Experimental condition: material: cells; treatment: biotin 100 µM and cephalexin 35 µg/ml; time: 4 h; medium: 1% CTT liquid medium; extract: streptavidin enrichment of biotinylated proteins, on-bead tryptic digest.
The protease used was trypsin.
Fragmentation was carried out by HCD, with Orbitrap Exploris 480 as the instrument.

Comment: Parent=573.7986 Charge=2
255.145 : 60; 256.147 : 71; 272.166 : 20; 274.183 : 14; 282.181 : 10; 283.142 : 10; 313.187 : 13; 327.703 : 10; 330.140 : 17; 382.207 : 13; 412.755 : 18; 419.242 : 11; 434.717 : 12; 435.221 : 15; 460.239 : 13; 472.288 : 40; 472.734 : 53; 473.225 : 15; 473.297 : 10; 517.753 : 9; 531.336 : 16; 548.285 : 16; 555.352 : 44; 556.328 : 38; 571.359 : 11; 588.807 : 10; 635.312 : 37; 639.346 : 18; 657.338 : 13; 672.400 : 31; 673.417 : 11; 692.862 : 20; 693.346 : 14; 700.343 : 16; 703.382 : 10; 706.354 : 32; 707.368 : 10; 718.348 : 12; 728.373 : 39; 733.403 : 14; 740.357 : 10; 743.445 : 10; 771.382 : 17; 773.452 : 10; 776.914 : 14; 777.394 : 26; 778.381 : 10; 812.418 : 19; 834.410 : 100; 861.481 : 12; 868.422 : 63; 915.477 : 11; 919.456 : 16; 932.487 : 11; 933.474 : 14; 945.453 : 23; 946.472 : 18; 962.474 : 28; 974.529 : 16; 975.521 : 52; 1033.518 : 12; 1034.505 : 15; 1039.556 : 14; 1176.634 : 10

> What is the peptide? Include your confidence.
LAQGAASEMLR
Match confidence: confident
Next best: -

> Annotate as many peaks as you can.
b3 = 313.187 | y3 = 419.242 | y9-H2O^2 = 472.734 | y9-NH3^2 = 473.225 | y4 = 548.285 | y5 = 635.312 | y6 = 706.354 | y7 = 777.394 | y8 = 834.410 | y9-NH3 = 945.453 | y9 = 962.474 | y10 = 1033.518